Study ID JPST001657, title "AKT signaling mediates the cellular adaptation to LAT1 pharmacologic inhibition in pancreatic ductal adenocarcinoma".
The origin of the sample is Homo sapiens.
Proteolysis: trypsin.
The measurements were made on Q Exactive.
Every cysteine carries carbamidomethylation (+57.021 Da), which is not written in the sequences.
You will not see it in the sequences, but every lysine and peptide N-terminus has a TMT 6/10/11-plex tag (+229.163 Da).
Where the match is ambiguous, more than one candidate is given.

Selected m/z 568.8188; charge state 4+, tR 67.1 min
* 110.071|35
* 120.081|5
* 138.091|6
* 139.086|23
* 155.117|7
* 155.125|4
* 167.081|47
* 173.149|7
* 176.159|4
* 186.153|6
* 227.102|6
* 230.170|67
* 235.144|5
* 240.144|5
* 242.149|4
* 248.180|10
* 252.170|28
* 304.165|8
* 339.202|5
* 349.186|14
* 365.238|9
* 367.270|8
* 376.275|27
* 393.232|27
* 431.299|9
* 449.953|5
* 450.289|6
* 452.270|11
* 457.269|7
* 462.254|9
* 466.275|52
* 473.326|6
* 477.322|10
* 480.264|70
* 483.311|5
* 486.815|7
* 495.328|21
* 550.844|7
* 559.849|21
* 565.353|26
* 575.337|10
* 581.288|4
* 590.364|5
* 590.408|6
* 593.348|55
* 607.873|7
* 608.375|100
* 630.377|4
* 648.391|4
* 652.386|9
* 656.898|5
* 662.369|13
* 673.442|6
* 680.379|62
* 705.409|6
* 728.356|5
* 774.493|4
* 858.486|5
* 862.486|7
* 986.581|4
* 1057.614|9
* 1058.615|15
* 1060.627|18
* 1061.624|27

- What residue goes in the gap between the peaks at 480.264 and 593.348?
  Gap: 113.084 | Match: leucine or isoleucine (L/I) | Residue mass: 113.084

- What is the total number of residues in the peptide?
  Residues: 13.

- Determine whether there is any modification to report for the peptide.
  Yes. To report: phosphorylation on S6.

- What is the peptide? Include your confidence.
  YSISLS(ph)PPEQQKK (prob. 0.99)

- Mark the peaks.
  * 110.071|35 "?"
* 120.081|5 "?"
* 138.091|6 "?"
* 139.086|23 "?"
* 155.117|7 "?"
* 155.125|4 "?"
* 167.081|47 "?"
* 173.149|7 "?"
* 176.159|4 "?"
* 186.153|6 "?"
* 227.102|6 "PE internal"
* 230.170|67 "tag ion"
* 235.144|5 "?"
* 240.144|5 "?"
* 242.149|4 "?"
* 248.180|10 "?"
* 252.170|28 "?"
* 304.165|8 "?"
* 339.202|5 "?"
* 349.186|14 "?"
* 365.238|9 "a1"
* 367.270|8 "y2(2+)"
* 376.275|27 "y1"
* 393.232|27 "b1"
* 431.299|9 "y3(2+)"
* 449.953|5 "?"
* 450.289|6 "?"
* 452.270|11 "a2"
* 457.269|7 "?"
* 462.254|9 "b2-H2O"
* 466.275|52 "?"
* 473.326|6 "?"
* 477.322|10 "?"
* 480.264|70 "b2"
* 483.311|5 "?"
* 486.815|7 "y4-NH3(2+)"
* 495.328|21 "y4(2+)"
* 550.844|7 "y5-H2O(2+)"
* 559.849|21 "y5(2+)"
* 565.353|26 "a3"
* 575.337|10 "b3-H2O"
* 581.288|4 "?"
* 590.364|5 "?"
* 590.408|6 "?"
* 593.348|55 "b3"
* 607.873|7 "?"
* 608.375|100 "y6(2+)"
* 630.377|4 "?"
* 648.391|4 "y7-NH3(2+)"
* 652.386|9 "a4"
* 656.898|5 "y7(2+)"
* 662.369|13 "b4-H2O"
* 673.442|6 "?"
* 680.379|62 "b4"
* 705.409|6 "?"
* 728.356|5 "?"
* 774.493|4 "?"
* 858.486|5 "?"
* 862.486|7 "b6-H3PO4"
* 986.581|4 "?"
* 1057.614|9 "?"
* 1058.615|15 "?"
* 1060.627|18 "?"
* 1061.624|27 "?"

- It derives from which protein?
  Arf-GAP with coiled-coil, ANK repeat and PH domain-containing protein 2 (ACAP2, Q15057), residues 516 to 528.

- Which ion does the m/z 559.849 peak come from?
  m/z 559.849 = y5(2+); the last 5 residues (EQQKK), charge 2+.

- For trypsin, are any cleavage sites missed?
  The peptide has 1, after K12.